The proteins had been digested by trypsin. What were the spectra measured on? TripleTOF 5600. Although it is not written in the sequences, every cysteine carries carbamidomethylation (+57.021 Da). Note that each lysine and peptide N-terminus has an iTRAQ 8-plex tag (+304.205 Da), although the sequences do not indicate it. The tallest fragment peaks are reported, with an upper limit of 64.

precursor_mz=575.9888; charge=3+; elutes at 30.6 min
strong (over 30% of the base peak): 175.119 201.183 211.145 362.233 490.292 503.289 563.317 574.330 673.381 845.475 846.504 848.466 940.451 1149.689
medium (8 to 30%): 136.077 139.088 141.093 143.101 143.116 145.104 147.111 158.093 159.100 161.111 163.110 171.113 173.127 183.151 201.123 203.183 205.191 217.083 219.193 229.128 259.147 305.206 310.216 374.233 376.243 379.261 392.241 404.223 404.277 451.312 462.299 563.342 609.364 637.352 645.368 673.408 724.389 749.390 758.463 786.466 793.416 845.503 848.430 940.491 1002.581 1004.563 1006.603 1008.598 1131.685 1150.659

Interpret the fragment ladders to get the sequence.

From precursor m/z 575.9888 and charge 3+, the neutral mass comes to 1724.945 Da.

y series, read from the C-terminus, beginning at water plus a proton (19.018):
y1 175.119: +156.101 = R
y3 404.223: +229.104 = a mass that would fit Q + T
y4 503.289: +99.066 = V
y5 574.330: +71.041 = A
y6 673.408: +99.078 = V
Delta mass, final y ion to intact peptide (MH+): 1052.54 = a gap, left open

b ladder as read from the N-terminus, with a proton (1.007) as the base:
b1 362.233: +361.226 = G with the terminal +304.21
b2 490.292: +128.059 = Q
b3 637.352: +147.060 = F
b4 724.389: +87.037 = S
b6 940.451: +216.062 = a mass that would fit D + T, or E + S

Joining the ladders at b 940.451 and y 673.408: 113.10 = L/I

These singly charged ions give only part of the sequence: GQFS<gap 216.062>LVAV<gap 229.104>R. Each L may be isoleucine.

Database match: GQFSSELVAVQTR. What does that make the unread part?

216.062 Da is SE, whose residues add up to 216.075.
229.104 Da is QT, whose residues add up to 229.106.
Its calculated mass is 1724.936 Da, and the precursor gives 1724.945.

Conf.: 90%
Fragment assignments:
y5: 574.330
b2: 490.292
y1: 175.119
b1: 362.233
y4: 503.289
b6: 940.451
y6: 673.408
b3: 637.352
y1-NH3: 158.093
b5-H2O: 793.416
a2: 462.299
y3: 404.223
b4: 724.389
a3: 609.364